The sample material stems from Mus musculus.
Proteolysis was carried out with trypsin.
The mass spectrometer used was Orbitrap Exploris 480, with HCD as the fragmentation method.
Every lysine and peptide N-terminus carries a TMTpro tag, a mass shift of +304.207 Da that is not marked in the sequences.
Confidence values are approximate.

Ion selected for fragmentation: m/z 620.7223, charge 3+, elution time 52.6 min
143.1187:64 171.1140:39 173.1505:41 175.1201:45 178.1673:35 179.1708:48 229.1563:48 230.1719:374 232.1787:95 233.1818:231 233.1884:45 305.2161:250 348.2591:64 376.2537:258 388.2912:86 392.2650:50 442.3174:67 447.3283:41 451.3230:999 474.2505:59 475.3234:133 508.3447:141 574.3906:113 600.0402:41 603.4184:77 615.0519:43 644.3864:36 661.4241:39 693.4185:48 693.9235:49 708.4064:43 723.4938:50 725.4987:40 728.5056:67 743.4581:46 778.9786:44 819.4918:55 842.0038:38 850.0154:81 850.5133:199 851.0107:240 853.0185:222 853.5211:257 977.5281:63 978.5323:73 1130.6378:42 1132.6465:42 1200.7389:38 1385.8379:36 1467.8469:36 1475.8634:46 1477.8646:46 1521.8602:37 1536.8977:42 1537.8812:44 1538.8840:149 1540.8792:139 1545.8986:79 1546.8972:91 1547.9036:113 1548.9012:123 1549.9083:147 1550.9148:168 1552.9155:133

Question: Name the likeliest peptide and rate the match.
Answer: AVVSSNDKK - 99%

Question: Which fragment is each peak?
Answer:
305.2161	intact tag
348.2591	a1
376.2537	b1
442.3174	y2 2+
447.3283	a2
451.3230	y1
475.3234	b2
574.3906	b3
661.4241	b4
693.4185	y7 2+
693.9235	y7 2+ M+1
977.5281	b7
978.5323	b7 M+1
1385.8379	y7

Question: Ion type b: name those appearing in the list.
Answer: b1, b2, b3, b4 and b7.

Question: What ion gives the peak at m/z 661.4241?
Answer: The peak at m/z 661.4241 is assigned to b4, which represents the first 4 residues (AVVS), charge 1+.

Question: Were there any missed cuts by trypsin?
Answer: 1, C-terminal to K8.